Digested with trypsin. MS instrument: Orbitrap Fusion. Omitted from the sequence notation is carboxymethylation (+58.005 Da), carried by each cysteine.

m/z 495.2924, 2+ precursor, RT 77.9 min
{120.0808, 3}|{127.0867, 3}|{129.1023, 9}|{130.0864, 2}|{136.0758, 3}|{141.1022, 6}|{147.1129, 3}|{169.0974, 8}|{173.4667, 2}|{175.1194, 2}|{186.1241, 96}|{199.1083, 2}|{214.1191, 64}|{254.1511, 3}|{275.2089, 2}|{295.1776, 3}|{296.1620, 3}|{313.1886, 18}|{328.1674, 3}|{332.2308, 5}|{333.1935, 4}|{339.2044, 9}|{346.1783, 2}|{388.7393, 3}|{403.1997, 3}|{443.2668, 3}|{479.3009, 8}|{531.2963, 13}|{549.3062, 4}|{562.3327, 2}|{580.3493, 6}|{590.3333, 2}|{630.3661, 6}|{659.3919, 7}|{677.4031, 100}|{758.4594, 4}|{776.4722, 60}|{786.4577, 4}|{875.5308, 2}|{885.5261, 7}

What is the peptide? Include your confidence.
NVVPTFGKK, almost certain, 99%

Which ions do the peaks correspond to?
120.0808: imm(F), 129.1023: y1-18, 130.0864: y1-17, 147.1129: y1, 186.1241: a2, 199.1083: PT internal, 214.1191: b2, 275.2089: y2, 295.1776: b3-18, 296.1620: b3-17, 313.1886: b3, 328.1674: PTF-18 internal, 332.2308: y3, 333.1935: FGK internal, 339.2044: y6^2, 346.1783: PTF internal, 388.7393: y7^2, 403.1997: PTFG internal, 479.3009: y4, 531.2963: PTFGK internal, 562.3327: y5-18, 580.3493: y5, 659.3919: y6-18, 677.4031: y6, 758.4594: y7-18, 776.4722: y7, 875.5308: y8

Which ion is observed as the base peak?
m/z 677.4031 is labelled y6, which refers to the last 6 residues (PTFGKK), charge 1+.

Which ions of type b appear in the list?
b2 and b3.

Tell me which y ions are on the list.
y1, y2, y3, y4, y5, y6, y7 and y8.

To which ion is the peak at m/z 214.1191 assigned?
m/z 214.1191 is labelled b2, which refers to the first 2 residues (NV), charge 1+.